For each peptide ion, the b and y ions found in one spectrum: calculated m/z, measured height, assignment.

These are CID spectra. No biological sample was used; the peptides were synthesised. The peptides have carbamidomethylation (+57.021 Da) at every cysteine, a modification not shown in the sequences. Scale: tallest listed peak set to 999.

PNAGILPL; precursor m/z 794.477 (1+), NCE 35
229.155 10 y2+
283.140 40 b3+
340.162 40 b4+
342.239 20 y3+
453.246 210 b5+
566.330 999 b6+
583.381 30 y6+
663.382 30 b7+

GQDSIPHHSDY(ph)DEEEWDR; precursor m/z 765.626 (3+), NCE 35
301.114 30 b3+
388.146 20 b4+
476.225 40 y3+
480.220 40 b9++
501.230 50 b5+
537.734 30 b10++
605.268 50 y4+
659.248 230 b11++
712.238 20 y10++
716.762 60 b12++
734.310 110 y5+
735.342 60 b7+
781.283 50 b13++
845.805 30 b14++
849.297 70 y12++
863.353 40 y6+
872.401 20 b8+
897.823 999 y13++
910.326 30 b15++
954.365 90 y14++
978.380 30 y7+
997.881 250 y15++
1003.365 30 b16++
1055.395 500 y16++
1060.879 30 b17++
1074.460 10 b10+
1221.410 30 y8+
1423.469 10 y10+
1560.527 20 y11+
1561.559 10 b13+

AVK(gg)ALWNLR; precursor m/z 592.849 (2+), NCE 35
175.119 20 y1+
242.648 40 b4++
288.203 60 y2+
402.246 170 y3+
413.251 360 b3+
484.288 120 b4+
507.796 999 y7++
557.330 50 y8++
588.325 190 y4+
701.409 250 y5+
772.446 569 y6+
783.451 100 b6+
897.494 40 b7+
1010.578 50 b8+
1014.584 60 y7+

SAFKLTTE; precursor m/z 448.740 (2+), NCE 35
148.060 70 y1+
159.076 230 b2+
249.108 140 y2+
306.145 90 b3+
350.156 30 y3+
369.705 210 y6++
375.213 30 b7++
405.224 40 y7++
434.240 100 b4+
463.240 40 y4+
547.324 40 b5+
591.335 180 y5+
648.372 160 b6+
738.403 999 y6+
749.419 170 b7+

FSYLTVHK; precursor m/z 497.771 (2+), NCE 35
147.113 30 y1+
235.108 230 b2+
284.172 70 y2+
380.721 480 y6++
383.240 90 y3+
398.171 120 b3+
424.237 190 y7++
424.719 40 b7++
484.288 450 y4+
511.255 40 b4+
597.372 450 y5+
612.303 20 b5+
711.371 20 b6+
760.435 999 y6+
847.467 220 y7+
848.430 280 b7+

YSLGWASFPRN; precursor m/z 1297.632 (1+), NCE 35
386.215 20 y3+
533.283 50 y4+
620.315 70 y5+
678.325 50 b6+
691.352 70 y6+
765.357 50 b7+
877.432 40 y7+
912.425 80 b8+
934.453 60 y8+
1009.478 10 b9+
1047.537 130 y9+
1134.569 20 y10+
1165.579 999 b10+

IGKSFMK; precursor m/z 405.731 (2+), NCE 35
147.113 130 y1+
171.113 70 b2+
278.153 60 y2+
299.208 40 b3+
320.678 340 y5++
349.189 410 y6++
386.240 40 b4+
425.222 50 y3+
512.254 370 y4+
533.308 50 b5+
640.349 320 y5+
664.349 450 b6+
697.370 999 y6+

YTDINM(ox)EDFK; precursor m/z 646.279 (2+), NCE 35
265.118 210 b2+
294.181 230 y2+
380.145 220 b3+
409.208 60 y3+
493.229 130 b4+
514.224 70 y8++
538.251 110 y4+
564.747 140 y9++
607.272 50 b5+
685.286 110 y5+
754.308 30 b6+
799.329 759 y6+
883.350 40 b7+
912.413 210 y7+
998.377 270 b8+
1027.440 999 y8+
1128.488 80 y9+
1145.446 50 b9+

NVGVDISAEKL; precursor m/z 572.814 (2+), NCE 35
214.119 180 b2+
260.197 70 y2+
271.140 70 b3+
330.700 30 y6++
370.208 90 b4+
389.239 20 y3+
460.277 60 y4+
485.235 50 b5+
507.267 699 b10++
515.793 60 y10++
547.309 120 y5+
598.320 80 b6+
660.393 60 y6+
685.352 30 b7+
756.389 20 b8+
775.420 250 y7+
874.488 60 y8+
885.431 160 b9+
931.509 999 y9+
1013.526 150 b10+

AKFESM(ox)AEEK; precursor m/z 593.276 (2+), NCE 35
200.139 110 b2+
276.155 90 y2+
347.208 70 b3+
405.198 30 y3+
476.235 110 y4+
493.710 40 y8++
520.224 20 b9++
557.758 130 y9++
563.282 80 b5+
623.271 30 y5+
710.303 210 y6+
781.355 20 b7+
839.345 220 y7+
910.398 240 b8+
986.414 999 y8+
1039.440 110 b9+

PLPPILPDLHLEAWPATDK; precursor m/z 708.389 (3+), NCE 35
640.835 587 y11++
843.497 59 b8+
908.486 235 y16++
957.012 999 y17++

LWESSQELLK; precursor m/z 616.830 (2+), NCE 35
260.197 30 y2+
300.171 460 b2+
373.281 30 y3+
429.213 130 b3+
502.324 50 y4+
516.245 30 b4+
560.288 170 y9++
630.382 50 y5+
717.414 100 y6+
731.336 20 b6+
804.446 430 y7+
860.378 20 b7+
933.489 999 y8+
973.463 40 b8+
1086.547 80 b9+
1119.568 20 y9+

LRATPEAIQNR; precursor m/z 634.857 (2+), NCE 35
270.192 238 b2+
289.162 36 y2+
341.230 71 b3+
365.696 95 y6++
370.208 48 b7++
414.222 119 y7++
417.220 95 y3+
426.751 36 b8++
442.277 143 b4+
464.746 24 y8++
490.780 12 b9++
530.305 107 y4+
539.330 59 b5+
547.801 107 b10++
578.315 71 y10++
601.342 785 y5+
668.373 583 b6+
730.384 71 y6+
739.410 297 b7+
827.437 999 y7+
852.494 476 b8+
928.485 262 y8+
980.552 226 b9+
999.522 833 y9+
1094.595 285 b10+